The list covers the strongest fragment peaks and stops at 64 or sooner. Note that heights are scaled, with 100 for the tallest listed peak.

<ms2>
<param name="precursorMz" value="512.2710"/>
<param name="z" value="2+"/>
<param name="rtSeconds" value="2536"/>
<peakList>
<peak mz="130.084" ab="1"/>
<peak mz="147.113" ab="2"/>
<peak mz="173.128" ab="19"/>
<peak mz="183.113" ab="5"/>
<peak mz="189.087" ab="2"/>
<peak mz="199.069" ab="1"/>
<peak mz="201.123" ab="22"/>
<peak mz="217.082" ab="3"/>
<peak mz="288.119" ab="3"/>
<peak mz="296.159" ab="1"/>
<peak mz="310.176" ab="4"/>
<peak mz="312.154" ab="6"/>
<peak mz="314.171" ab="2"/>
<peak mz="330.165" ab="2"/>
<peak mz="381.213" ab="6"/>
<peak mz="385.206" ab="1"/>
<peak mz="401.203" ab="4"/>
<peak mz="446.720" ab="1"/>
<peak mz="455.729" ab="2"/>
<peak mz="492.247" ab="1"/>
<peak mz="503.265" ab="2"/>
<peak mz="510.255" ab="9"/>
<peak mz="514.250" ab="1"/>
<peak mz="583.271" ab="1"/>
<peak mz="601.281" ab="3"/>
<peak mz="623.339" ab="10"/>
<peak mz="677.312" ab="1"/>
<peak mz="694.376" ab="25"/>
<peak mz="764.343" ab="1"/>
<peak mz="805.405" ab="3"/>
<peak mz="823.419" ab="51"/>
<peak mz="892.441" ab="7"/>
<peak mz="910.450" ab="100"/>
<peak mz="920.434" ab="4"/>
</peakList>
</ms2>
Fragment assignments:
130.084 → y1-NH3+
147.113 → y1+
173.128 → a2+
183.113 → b2-H2O+
189.087 → int. SE-CO
199.069 → int. SE-H2O
201.123 → b2+
217.082 → int. SE
288.119 → int. SEA
296.159 → int. EAI-H2O
310.176 → y2+
312.154 → b3-H2O+
314.171 → int. EAI
330.165 → b3+
381.213 → y3+
385.206 → int. AIEA
401.203 → b4+
446.720 → y8-H2O++
455.729 → y8++
492.247 → y4-H2O+
503.265 → prec-H2O++
510.255 → y4+
623.339 → y5+
694.376 → y6+
805.405 → y7-H2O+
823.419 → y7+
892.441 → y8-H2O+
910.450 → y8+
Peptide call: ISEAIEAYK 99%
Modified residues: none
Molecular formula: C46H74N10O16
Precursor error: -1.0 ppm
Matched intensity: 96%
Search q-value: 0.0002
Protein's organism: Schizosaccharomyces pombe
Order taken from the database: none

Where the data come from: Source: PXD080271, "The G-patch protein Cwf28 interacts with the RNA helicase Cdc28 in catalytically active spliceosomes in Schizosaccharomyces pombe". Sample source (organism): Schizosaccharomyces pombe. Enzyme used for proteolysis: trypsin. Fragment spectra were generated by HCD and measured on LTQ Orbitrap Elite.